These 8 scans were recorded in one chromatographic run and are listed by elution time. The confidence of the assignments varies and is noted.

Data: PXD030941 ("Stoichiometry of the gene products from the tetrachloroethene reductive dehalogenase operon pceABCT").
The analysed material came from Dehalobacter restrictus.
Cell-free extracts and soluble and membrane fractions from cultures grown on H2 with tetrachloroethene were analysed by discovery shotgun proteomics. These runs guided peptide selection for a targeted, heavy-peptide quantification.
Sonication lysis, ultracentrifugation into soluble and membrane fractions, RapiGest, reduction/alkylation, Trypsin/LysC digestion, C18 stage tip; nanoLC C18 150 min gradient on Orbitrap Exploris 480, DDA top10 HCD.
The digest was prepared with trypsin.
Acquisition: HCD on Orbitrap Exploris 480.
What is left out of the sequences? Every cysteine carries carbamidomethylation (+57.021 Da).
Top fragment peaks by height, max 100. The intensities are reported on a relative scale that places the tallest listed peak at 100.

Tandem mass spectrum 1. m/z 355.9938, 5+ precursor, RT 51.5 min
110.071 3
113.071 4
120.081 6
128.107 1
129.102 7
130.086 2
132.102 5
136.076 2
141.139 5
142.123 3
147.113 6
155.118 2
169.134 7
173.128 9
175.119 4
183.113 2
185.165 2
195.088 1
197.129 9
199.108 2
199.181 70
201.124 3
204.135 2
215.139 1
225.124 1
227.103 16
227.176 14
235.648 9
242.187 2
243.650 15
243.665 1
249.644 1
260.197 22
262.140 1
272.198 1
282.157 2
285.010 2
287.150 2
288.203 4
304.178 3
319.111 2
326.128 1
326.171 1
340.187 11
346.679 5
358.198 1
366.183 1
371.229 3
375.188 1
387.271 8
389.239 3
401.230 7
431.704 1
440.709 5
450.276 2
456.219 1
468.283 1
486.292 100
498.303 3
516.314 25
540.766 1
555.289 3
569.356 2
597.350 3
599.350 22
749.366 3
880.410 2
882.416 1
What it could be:
#1 FRPPVVTVMGHVDHGK (confidence 90%)
Molecular formula: C80H126N24O20S | Intensity explained: 14% | Bond coverage: 12 of 15 | From protein: Translation initiation factor IF-2 (infB, A0A857DH42) | Taxon: Dehalobacter restrictus
Ion assignments: {"401.230": "b3", "129.102": "y1-H2O", "147.113": "y1", "120.081": "imm F", "346.679": "y6++", "440.709": "y8++", "110.071": "imm H", "597.350": "b5", "304.178": "b2", "555.289": "y5", "749.366": "y7", "130.086": "y1-NH3", "287.150": "b2-NH3", "569.356": "a5", "880.410": "y8", "204.135": "y2", "375.188": "y7++", "540.766": "y10++", "366.183": "y7-H2O++", "456.219": "y4", "431.704": "y8-H2O++", "249.644": "b4++"}

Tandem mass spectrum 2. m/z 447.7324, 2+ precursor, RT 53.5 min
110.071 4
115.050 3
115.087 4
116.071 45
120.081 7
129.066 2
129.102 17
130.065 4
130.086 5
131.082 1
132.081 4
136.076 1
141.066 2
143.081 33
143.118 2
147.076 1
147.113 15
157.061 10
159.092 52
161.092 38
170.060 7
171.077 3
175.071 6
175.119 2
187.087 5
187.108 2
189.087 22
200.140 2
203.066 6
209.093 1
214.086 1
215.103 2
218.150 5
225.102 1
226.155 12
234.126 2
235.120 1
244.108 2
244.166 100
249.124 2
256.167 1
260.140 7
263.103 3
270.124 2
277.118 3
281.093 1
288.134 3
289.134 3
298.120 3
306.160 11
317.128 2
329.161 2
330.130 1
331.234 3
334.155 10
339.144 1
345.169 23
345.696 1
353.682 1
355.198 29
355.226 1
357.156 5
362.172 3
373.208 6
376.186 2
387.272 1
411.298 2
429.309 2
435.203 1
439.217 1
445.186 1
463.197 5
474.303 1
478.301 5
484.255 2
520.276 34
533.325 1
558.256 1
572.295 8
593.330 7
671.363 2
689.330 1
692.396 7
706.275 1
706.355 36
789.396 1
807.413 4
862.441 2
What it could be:
#1 SDVDFLAK (confidence 90%)
Molecular formula: C40H63N9O14 | Intensity explained: 13% | Bond coverage: 6 of 7 | From protein: 2-isopropylmalate synthase (leuA, A0A857DJY6) | Taxon: Dehalobacter restrictus
Ion assignments: {"129.102": "y1-H2O", "147.113": "y1", "593.330": "y5", "120.081": "imm F", "692.396": "y6", "175.071": "a2", "203.066": "b2", "130.086": "y1-NH3", "218.150": "y2", "478.301": "y4", "331.234": "y3", "200.140": "y2-H2O", "439.217": "precursor-NH3++"}

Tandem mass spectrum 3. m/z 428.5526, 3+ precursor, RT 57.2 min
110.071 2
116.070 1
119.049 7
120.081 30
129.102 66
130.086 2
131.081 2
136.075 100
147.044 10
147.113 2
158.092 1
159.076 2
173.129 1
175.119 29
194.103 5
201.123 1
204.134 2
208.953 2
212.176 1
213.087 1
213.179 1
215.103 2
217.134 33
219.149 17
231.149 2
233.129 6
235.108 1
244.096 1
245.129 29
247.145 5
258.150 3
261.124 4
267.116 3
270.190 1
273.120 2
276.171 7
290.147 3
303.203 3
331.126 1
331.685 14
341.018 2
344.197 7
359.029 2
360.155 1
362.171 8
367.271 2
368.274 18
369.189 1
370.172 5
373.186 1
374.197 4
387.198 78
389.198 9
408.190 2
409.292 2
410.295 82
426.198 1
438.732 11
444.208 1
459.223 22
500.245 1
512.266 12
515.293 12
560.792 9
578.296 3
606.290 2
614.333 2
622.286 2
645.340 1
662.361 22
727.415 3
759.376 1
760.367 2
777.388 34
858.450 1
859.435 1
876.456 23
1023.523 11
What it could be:
#1 YPFVDFKPDR (confidence 99%)
Molecular formula: C62H86N14O16 | Intensity explained: 71% | Bond coverage: 9 of 9 | From protein: ATP-binding cassette domain-containing protein (GQ588_08185, A0A857DH07) | Taxon: Dehalobacter restrictus
Ion assignments: {"136.075": "imm Y", "387.198": "y3", "777.388": "y6", "217.134": "int(PF-CO)", "120.081": "imm F", "175.119": "y1", "245.129": "int(PF)", "876.456": "y7", "459.223": "int(PFVD)", "662.361": "y5", "219.149": "int(FV-CO)", "331.685": "y5++", "515.293": "y4", "512.266": "y8++", "438.732": "y7++", "1023.523": "y8", "560.792": "y9++", "389.198": "y6++", "362.171": "int(FVD)", "276.171": "int(FK)", "344.197": "int(PFV)", "233.129": "a2", "370.172": "y3-NH3", "194.103": "y3++", "247.145": "int(FV)", "261.124": "b2", "374.197": "y9+++", "258.150": "y4++", "290.147": "y2", "622.286": "b5", "606.290": "int(PFVDF)", "408.190": "b3", "215.103": "int(VD)", "760.367": "y6-NH3", "273.120": "y2-NH3", "213.087": "int(PD)", "858.450": "y7-H2O", "759.376": "y6-H2O", "158.092": "y1-NH3", "859.435": "y7-NH3", "645.340": "y5-NH3", "369.189": "y3-H2O"}

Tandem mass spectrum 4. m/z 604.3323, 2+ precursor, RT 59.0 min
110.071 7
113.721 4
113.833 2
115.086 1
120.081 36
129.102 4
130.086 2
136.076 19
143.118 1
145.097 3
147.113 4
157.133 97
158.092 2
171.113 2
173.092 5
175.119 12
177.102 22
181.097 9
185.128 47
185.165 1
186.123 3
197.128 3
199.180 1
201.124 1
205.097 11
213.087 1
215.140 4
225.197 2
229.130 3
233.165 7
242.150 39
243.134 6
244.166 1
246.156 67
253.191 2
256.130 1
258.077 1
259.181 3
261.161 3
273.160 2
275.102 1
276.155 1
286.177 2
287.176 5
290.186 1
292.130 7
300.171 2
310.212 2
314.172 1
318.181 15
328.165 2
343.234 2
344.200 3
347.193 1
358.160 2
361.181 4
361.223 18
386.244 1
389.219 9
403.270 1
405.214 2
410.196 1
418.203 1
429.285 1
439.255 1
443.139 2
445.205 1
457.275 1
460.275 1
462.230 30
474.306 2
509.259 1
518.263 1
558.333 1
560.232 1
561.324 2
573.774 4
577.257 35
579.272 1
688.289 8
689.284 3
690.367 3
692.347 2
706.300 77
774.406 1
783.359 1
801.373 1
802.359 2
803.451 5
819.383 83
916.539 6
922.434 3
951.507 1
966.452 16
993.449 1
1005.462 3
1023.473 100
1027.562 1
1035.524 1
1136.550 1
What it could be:
#1 YQLIETLAEK (confidence 90%)
Molecular formula: C55H90N12O18 | Intensity explained: 7% | Bond coverage: 8 of 9 | From protein: 7,8-dihydroneopterin aldolase (folB, A0A857DGJ2) | Taxon: Dehalobacter restrictus
Ion assignments: {"136.076": "imm Y", "292.130": "b2", "916.539": "y8", "803.451": "y7", "147.113": "y1", "129.102": "y1-H2O", "690.367": "y6", "561.324": "y5", "405.214": "b3", "130.086": "y1-NH3", "275.102": "b2-NH3", "460.275": "y4", "1027.562": "y9-NH3", "347.193": "y3", "276.155": "y2"}

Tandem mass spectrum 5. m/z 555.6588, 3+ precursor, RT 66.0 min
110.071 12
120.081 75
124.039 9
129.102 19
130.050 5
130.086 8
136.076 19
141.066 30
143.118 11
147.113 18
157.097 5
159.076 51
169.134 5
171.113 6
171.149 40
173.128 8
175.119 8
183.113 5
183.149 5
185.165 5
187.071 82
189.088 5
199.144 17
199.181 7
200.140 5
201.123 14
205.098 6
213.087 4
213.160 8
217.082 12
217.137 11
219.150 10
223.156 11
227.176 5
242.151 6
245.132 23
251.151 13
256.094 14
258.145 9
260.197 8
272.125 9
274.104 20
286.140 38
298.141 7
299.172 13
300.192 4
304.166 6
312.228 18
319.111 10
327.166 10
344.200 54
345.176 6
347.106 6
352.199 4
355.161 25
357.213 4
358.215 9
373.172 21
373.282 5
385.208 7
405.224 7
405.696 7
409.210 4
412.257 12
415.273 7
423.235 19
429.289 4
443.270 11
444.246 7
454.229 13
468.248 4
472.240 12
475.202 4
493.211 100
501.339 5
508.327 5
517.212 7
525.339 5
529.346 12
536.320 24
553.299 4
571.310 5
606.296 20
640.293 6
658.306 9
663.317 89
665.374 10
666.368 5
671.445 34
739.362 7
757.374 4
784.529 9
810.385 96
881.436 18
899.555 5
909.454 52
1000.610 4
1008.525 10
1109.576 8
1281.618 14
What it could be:
#1 HITAIETDIGIQLLK (confidence 90%)
Molecular formula: C75H129N19O23 | Intensity explained: 15% | Bond coverage: 12 of 14 | From protein: LysR family transcriptional regulator (GQ588_06400, A0A857DII0) | Taxon: Dehalobacter restrictus
Ion assignments: {"671.445": "y6", "536.320": "b5", "423.235": "b4", "129.102": "y1-H2O", "147.113": "y1", "881.436": "b8", "251.151": "b2", "110.071": "imm H", "223.156": "a2", "784.529": "y7", "260.197": "y2", "130.086": "y1-NH3", "405.224": "b4-H2O", "501.339": "y4", "508.327": "a5", "899.555": "y8", "373.282": "y3", "1000.610": "y9", "352.199": "b3"}

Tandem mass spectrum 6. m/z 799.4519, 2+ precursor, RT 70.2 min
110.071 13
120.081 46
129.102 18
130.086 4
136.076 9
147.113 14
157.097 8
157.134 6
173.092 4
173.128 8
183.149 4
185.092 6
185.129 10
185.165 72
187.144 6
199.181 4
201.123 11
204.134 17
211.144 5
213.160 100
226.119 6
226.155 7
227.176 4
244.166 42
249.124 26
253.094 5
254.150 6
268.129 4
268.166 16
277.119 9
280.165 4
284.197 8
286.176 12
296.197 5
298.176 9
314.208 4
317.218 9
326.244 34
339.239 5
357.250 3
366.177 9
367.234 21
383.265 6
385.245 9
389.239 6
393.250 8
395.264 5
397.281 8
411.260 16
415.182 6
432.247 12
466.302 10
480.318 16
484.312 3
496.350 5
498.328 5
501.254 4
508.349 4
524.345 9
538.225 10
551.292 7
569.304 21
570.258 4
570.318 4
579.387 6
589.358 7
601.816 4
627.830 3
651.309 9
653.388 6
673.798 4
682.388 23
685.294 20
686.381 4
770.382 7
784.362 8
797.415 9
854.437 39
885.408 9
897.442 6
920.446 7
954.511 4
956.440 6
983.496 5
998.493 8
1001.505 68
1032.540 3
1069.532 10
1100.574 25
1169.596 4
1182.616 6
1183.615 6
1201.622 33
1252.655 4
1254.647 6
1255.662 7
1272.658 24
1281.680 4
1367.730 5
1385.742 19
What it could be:
#1 IVLATVFGDIHDIGK (confidence 65%)
#2 IVLATVFGDLHDIGK (confidence 30%)
Ion assignments (top candidate): {"213.160": "b2", "185.165": "a2", "1001.505": "y9", "120.081": "imm F", "854.437": "y8", "326.244": "b3", "1201.622": "y11", "1100.574": "y10", "1272.658": "y12", "682.388": "y6", "569.304": "y5", "1385.742": "y13", "129.102": "y1-H2O", "204.134": "y2", "268.166": "int(LAT-H2O)", "480.318": "b5-H2O", "147.113": "y1", "110.071": "imm H", "432.247": "y4", "286.176": "int(LAT)", "201.123": "int(TV)", "185.129": "int(LA)", "385.245": "int(VLAT)", "797.415": "y7", "366.177": "int(DIH)", "317.218": "y3", "397.281": "b4", "173.128": "int(TV-CO)", "284.197": "int(VLA)", "551.292": "y5-H2O", "157.134": "int(LA-CO)", "1183.615": "y11-H2O", "579.387": "b6-H2O", "1254.647": "y12-H2O", "253.094": "int(HD)", "498.328": "b5", "1367.730": "y13-H2O", "983.496": "y9-H2O", "1281.680": "b12", "501.254": "y9++", "130.086": "y1-NH3", "173.092": "int(AT)", "627.830": "y12-H2O++"}

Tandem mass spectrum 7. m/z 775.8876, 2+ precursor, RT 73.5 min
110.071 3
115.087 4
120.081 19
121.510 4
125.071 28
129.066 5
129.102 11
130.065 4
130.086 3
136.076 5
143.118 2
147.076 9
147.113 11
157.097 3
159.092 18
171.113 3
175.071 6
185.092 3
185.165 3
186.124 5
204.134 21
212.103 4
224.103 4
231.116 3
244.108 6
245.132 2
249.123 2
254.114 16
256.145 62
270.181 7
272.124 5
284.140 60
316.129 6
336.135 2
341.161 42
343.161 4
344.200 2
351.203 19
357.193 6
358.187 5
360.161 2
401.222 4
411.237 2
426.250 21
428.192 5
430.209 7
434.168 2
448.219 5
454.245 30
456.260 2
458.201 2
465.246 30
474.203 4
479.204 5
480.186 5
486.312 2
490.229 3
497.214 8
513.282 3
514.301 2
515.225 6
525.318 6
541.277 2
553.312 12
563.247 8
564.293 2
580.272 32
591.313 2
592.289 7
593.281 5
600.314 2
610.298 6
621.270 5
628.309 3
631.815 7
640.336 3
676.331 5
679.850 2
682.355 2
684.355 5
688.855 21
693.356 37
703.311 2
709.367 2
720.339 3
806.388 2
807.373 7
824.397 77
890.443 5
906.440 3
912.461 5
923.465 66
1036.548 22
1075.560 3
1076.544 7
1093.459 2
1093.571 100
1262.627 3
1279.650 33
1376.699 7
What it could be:
#1 SSPWGLVMLDNFGK (confidence 99%)
Molecular formula: C71H107N17O20S | Intensity explained: 85% | Bond coverage: 12 of 13 | From protein: Imidazole glycerol phosphate synthase subunit HisH (hisH, A0A857DJZ0) | Taxon: Dehalobacter restrictus
Ion assignments: {"1093.571": "y10", "824.397": "y7", "923.465": "y8", "256.145": "int(PW-CO)", "284.140": "int(PW)", "341.161": "int(PWG)", "693.356": "y6", "1279.650": "y11", "580.272": "y5", "465.246": "y4", "454.245": "int(PWGL)", "1036.548": "y9", "688.855": "y12++", "204.134": "y2", "351.203": "y3", "120.081": "imm F", "159.092": "imm W", "254.114": "b3-H2O", "553.312": "int(PWGLV)", "129.102": "y1-H2O", "147.113": "y1", "147.076": "a2", "563.247": "y5-NH3", "497.214": "b5-H2O", "270.181": "int(GLV)", "631.815": "y11-NH3++", "430.209": "a4", "1076.544": "y10-NH3", "1376.699": "y12", "807.373": "y7-NH3", "610.298": "b6-H2O", "244.108": "int(WG)", "175.071": "b2", "357.193": "int(WGL)", "515.225": "b5", "684.355": "int(PWGLVM)", "272.124": "b3", "428.192": "int(SPWG)", "676.331": "y6-NH3", "448.219": "y4-NH3", "186.124": "y2-H2O", "401.222": "int(GLVM)", "474.203": "int(MLDN)", "343.161": "int(LDN)", "157.097": "int(SP-CO)", "1075.560": "y10-H2O", "1262.627": "y11-NH3", "130.086": "y1-NH3", "628.309": "b6", "231.116": "int(VM)", "490.229": "int(LDNF)", "906.440": "y8-NH3", "171.113": "int(GL)", "185.092": "int(SP)", "600.314": "a6", "458.201": "b4", "806.388": "y7-H2O", "709.367": "b7-H2O", "245.132": "int(ML)", "143.118": "int(GL-CO)", "344.200": "int(LVM)", "679.850": "y12-H2O++", "434.168": "int(DNFG)", "456.260": "int(WGLV)", "360.161": "int(MLD)"}

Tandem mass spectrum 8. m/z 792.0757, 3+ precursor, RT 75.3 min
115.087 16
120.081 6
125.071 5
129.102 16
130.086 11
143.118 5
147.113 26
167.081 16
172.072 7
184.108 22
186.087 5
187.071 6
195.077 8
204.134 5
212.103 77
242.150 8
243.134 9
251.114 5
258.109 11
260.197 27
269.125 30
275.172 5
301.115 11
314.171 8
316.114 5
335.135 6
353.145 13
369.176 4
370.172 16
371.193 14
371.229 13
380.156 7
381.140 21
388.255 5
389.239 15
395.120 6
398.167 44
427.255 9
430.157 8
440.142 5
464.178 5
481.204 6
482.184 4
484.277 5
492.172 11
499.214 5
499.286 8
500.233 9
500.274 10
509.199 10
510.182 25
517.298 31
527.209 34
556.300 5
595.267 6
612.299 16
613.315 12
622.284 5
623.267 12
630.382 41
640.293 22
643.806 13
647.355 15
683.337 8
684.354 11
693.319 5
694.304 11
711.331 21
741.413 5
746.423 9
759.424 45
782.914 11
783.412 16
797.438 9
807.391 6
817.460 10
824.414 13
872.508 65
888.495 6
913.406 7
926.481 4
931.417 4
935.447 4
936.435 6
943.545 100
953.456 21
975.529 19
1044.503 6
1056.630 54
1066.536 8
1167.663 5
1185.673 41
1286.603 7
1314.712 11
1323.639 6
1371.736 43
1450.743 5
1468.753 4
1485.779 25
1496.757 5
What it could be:
#1 VPGVDMSTGSLGQGISAAVGMALAGK (confidence 90%)
Molecular formula: C100H172N28O34S2 | Intensity explained: 11% | Bond coverage: 12 of 25 | From protein: Transketolase (GQ588_14215, A0A857DLW0) | Taxon: Dehalobacter restrictus
Ion assignments: {"147.113": "y1", "975.529": "y11", "129.102": "y1-H2O", "647.355": "y7", "371.229": "y4-NH3", "130.086": "y1-NH3", "817.460": "y9", "746.423": "y8", "1286.603": "b14", "913.406": "b10-H2O", "888.495": "y10", "1044.503": "b11", "275.172": "y3", "388.255": "y4", "204.134": "y2", "931.417": "b10"}